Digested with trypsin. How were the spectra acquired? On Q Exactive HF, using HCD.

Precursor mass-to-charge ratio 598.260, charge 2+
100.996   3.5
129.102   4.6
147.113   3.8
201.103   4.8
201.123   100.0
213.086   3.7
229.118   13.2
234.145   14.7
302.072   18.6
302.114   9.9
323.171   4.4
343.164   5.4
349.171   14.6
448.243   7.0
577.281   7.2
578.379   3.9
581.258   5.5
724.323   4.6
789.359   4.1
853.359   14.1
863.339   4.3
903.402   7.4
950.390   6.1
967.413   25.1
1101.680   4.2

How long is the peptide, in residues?
Residues: 10.

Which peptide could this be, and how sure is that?
DINEM(+15.99)EVDSK
Confidence: 0.99
Not ruled out: none close

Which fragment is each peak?
mz,ion
129.102,y1-H2O
147.113,y1
201.123,a2
229.118,b2
234.145,y2
343.164,b3
349.171,y3
448.243,y4
577.281,y5
724.323,y6
789.359,y7-CH4SO
853.359,y7
903.402,y8-CH4SO
950.390,y8-NH3
967.413,y8

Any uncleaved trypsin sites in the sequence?
Missed sites: 0.

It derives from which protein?
Dentin sialophosphoprotein-like protein (T5N23_120, Q9M1S4), residues 178 to 187; the same sequence is also encoded elsewhere (other genes: 2).

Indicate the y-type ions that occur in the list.
y1, y2, y3, y4, y5, y6, y7 and y8.